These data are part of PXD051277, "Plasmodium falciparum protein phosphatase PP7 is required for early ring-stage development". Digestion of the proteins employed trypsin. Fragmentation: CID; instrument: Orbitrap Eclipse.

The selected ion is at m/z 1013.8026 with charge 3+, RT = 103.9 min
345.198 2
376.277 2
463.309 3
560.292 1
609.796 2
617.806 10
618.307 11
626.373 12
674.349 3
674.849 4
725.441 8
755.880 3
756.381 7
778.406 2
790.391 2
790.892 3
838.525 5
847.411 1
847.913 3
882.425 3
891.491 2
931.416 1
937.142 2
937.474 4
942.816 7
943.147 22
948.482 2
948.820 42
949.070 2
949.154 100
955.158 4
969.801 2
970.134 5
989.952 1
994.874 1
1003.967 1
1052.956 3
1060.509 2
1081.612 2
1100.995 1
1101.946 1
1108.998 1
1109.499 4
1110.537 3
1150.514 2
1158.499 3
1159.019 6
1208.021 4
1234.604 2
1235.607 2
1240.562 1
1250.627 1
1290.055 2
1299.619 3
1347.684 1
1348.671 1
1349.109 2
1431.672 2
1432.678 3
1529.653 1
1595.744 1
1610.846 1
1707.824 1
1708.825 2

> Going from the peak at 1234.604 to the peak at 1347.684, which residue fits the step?
Measured gap 113.080 versus residue mass 113.084: a match to leucine or isoleucine (L/I).

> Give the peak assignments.
345.198: b1; 376.277: y1; 463.309: y2; 560.292: b7++; 617.806: b8++; 618.307: b8++ isotope; 626.373: y3; 674.349: b9++; 674.849: b9++ isotope; 725.441: y4; 755.880: b10++; 778.406: b4; 790.391: b11-H3PO4++; 790.892: b11-H3PO4++ isotope; 838.525: y5; 847.411: b12-H3PO4++; 847.913: b12-H3PO4++ isotope; 891.491: b5; 1081.612: y7; 1108.998: b16-H3PO4++; 1234.604: b8; 1235.607: b8 isotope; 1347.684: b9; 1431.672: y10-H3PO4; 1432.678: y10-H3PO4 isotope; 1529.653: y10; 1707.824: y12-H3PO4; 1708.825: y12-H3PO4 isotope

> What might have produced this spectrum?
(+229.16)-DRNYINNDLYS(+79.97)NS(+79.97)NELVYSK(+229.16)
Confidence: 0.99